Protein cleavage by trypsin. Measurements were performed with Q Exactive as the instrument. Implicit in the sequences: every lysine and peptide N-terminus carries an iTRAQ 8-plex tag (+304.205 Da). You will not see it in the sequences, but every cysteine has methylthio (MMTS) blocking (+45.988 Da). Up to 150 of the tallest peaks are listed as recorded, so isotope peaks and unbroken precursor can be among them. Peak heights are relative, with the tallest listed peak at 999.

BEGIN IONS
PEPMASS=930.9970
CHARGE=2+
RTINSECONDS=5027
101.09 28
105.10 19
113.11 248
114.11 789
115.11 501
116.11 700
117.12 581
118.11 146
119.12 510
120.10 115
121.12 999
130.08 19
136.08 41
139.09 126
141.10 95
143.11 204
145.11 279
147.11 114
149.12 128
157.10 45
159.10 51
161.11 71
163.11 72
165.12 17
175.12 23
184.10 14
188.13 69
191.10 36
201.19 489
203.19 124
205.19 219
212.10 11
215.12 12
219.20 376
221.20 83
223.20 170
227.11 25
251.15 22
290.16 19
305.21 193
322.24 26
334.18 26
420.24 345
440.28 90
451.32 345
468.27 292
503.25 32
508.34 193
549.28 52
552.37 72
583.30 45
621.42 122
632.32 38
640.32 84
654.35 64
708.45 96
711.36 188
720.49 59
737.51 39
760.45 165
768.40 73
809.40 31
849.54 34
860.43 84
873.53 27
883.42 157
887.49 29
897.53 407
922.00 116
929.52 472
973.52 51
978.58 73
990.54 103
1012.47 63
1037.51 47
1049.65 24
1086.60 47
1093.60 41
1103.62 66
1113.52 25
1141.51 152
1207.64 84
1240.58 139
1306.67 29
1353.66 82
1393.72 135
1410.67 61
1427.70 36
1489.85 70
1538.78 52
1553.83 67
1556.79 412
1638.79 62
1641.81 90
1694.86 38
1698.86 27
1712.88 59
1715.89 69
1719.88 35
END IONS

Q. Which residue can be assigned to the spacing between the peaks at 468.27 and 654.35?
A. Measured gap 186.08 versus residue mass 186.08: a match to tryptophan (W).

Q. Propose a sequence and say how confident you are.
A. {"YWNDEEVLGK": "99%"}

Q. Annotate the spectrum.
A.
113.11  tag reporter
114.11  tag reporter
115.11  tag reporter
116.11  tag reporter
117.12  tag reporter
118.11  tag reporter
119.12  tag reporter
120.10  tag reporter
305.21  cleaved tag
440.28  a_1
451.32  y_1
468.27  b_1
508.34  y_2
621.42  y_3
654.35  b_2
720.49  y_4
768.40  b_3
883.42  b_4
922.00  parent-H2O^2+
978.58  y_6
1012.47  b_5
1093.60  y_7
1113.52  a_6
1141.51  b_6
1207.64  y_8
1240.58  b_7
1353.66  b_8
1393.72  y_9
1410.67  b_9

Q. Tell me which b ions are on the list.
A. b1, b2, b3, b4, b5, b6, b7, b8 and b9.